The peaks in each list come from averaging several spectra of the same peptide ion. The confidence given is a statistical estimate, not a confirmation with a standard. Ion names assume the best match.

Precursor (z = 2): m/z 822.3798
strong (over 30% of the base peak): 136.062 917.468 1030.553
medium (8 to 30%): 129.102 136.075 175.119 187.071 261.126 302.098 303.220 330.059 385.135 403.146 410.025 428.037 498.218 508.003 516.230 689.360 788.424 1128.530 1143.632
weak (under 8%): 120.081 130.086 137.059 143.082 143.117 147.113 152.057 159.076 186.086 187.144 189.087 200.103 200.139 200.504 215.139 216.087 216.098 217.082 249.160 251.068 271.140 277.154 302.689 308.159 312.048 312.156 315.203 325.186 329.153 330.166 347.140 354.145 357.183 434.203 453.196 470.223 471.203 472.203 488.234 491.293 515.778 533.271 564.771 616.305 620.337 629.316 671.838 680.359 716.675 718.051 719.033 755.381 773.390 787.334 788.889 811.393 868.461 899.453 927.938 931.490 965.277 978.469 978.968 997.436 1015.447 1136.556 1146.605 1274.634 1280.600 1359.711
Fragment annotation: 175.119 = y1 | 491.293 = y4 | 620.337 = y5 | 787.334 = y6 | 1015.447 = y8 | 1128.530 = y9 | 564.771 = y9++ | 671.838 = y11++ | 187.071 = b2 | 302.098 = b3 | 403.146 = b4 | 516.230 = b5 | 629.316 = b6 | 689.360 = y6-H3PO4 | 788.424 = y7-H3PO4 | 917.468 = y8-H3PO4 | 997.436 = y8-H2O | 1030.553 = y9-H3PO4 | 515.778 = y9-H3PO4++ | 1143.632 = y10-H3PO4 | 1359.711 = y12-H3PO4 | 680.359 = y12-H3PO4++ | 385.135 = b4-H2O | 498.218 = b5-H2O | 159.076 = a2 | 488.234 = a5 | 773.390 = precursor-H3PO4++ | 187.144 = TL-CO internal | 189.087 = TS internal | 215.139 = TL internal | 217.082 = DT internal | 312.156 = DTL-H2O internal | 330.166 = DTL internal
Best match: DADTLLEVS[Phospho]ETSKR
How sure: 0.95
Calculated mass: 1642.7451 Da
Backbone bonds with an ion: 9 of 13
Organism: Escherichia coli

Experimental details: Species sampled: Escherichia coli. Precursor fragmentation: HCD.